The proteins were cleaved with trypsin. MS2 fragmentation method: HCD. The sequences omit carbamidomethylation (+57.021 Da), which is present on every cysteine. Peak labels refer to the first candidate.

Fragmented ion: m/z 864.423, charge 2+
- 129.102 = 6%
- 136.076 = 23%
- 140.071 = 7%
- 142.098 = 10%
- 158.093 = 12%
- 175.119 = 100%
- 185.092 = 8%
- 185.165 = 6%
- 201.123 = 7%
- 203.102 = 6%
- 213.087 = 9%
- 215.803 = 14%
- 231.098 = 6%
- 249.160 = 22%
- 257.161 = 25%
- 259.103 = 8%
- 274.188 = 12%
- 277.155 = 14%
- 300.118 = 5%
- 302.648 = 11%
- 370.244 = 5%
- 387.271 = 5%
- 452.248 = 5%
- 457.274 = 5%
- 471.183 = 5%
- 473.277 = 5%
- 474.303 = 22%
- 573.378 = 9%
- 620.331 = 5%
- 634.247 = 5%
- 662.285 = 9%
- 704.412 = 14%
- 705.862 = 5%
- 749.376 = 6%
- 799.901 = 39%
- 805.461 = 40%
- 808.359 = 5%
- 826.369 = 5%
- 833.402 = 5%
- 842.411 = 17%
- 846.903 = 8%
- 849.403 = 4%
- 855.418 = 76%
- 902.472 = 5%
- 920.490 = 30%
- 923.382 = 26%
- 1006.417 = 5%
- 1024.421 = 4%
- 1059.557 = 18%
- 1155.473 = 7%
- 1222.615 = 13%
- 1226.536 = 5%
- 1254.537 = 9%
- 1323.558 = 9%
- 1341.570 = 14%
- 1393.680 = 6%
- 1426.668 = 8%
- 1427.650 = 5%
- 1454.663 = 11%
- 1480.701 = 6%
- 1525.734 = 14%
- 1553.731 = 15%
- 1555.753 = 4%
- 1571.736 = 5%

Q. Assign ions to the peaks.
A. Imm-Y at 136.076 | y1-17 at 158.093 | y1 at 175.119 | int(SI) at 201.123 | a2 at 203.102 | b2-18 at 213.087 | b2 at 231.098 | y2-17 at 257.161 | int(SGN) at 259.103 | y2 at 274.188 | b3-18 at 300.118 | y3-17 at 370.244 | y3 at 387.271 | y4-17 at 457.274 | b5-18 at 471.183 | y4 at 474.303 | y5 at 573.378 | y10^2 at 620.331 | b6-18 at 634.247 | b12-18^2 at 662.285 | y6 at 704.412 | y12^2 at 705.862 | y13^2 at 749.376 | y14^2 at 799.901 | y7 at 805.461 | b7 at 808.359 | precursor-18^2 at 855.418 | y8-18 at 902.472 | y8 at 920.490 | b8 at 923.382 | b9-18 at 1006.417 | b9 at 1024.421 | y9-17 at 1059.557 | b10 at 1155.473 | y10-17 at 1222.615 | b11 at 1254.537 | b12-18 at 1323.558 | b12 at 1341.570 | y12-17 at 1393.680 | a13 at 1426.668 | b13 at 1454.663 | y13-17 at 1480.701 | a14 at 1525.734 | b14 at 1553.731

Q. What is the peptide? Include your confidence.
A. ETSGNYRDTMVSIVR (very strong)

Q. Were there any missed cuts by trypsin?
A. Cleavage was missed after R7, for a total of 1.

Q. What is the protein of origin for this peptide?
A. Annexin (EmuJ_000330300, A0A068XXM5), residues 385 to 399.